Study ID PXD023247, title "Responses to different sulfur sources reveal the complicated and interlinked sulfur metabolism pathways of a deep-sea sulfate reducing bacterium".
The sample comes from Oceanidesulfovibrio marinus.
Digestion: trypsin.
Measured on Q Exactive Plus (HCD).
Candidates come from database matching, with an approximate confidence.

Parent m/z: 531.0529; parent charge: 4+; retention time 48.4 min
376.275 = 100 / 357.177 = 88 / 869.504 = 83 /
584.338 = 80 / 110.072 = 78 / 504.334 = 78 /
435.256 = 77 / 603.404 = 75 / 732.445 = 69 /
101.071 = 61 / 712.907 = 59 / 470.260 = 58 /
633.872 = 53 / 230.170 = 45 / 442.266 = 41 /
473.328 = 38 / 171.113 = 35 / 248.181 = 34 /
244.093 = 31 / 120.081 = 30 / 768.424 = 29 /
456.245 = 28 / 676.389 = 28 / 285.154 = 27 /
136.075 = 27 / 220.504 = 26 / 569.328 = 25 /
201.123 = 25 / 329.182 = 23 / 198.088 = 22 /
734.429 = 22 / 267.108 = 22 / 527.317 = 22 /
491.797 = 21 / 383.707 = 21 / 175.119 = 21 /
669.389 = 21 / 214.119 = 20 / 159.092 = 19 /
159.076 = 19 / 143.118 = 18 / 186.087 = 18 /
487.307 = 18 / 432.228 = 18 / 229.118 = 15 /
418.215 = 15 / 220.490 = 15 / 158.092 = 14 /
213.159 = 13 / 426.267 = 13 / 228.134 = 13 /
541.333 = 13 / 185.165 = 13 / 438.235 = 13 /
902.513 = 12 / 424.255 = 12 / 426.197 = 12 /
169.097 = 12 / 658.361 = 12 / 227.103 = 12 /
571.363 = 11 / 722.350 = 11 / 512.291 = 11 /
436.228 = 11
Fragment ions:
* 376.28 = y1+ +K(tmt)
* 504.33 = y2+ +Q
* 603.40 = y3+ +V
* 732.45 = y4+ +E
* 869.50 = y5+ +H
* 435.26 = y5++
* 491.80 = y6++ +I
* 527.32 = y7++ +A
* 584.34 = y8++ +N
* 633.87 = y9++ +V
* 669.39 = y10++ +A
* 712.91 = y11++ +S
* 171.11 = b2+ +LG
* 357.18 = b4+ +AD
* 470.26 = b5+ +I
* 569.33 = b6+ +V
* 487.31 = y2-NH3+
* 768.42 = y12-NH3++
* 143.12 = a2+
* 329.18 = a4+
* 442.27 = a5+
* 541.33 = a6+
* 158.09 = int. NA-CO
* 159.08 = int. SA
* 185.17 = int. IV-CO
* 186.09 = int. NA
* 201.12 = int. DI-CO
* 213.16 = int. IV
* 214.12 = int. VN
* 228.13 = int. VQ
* 229.12 = int. DI
* 244.09 = int. GAD
* 267.11 = int. HE
* 285.15 = int. AVN
* 436.23 = int. NAIH
* 456.25 = int. DIVQ
* 101.07 = Imm-Q
* 110.07 = Imm-H
* 230.17 = tag ion
Best hit: LGADIVQSAVNAIHEVQK(tmt) (very high, 99%)
Modifications: a TMT 6/10/11-plex tag on K18
Molecular formula: C90[13C]4H158N25[15N]O29
Backbone bonds with an ion: 15 of 17
Neutral mass: 2120.182 Da
Order not fixed by the main ion series: L1-G2, A3-D4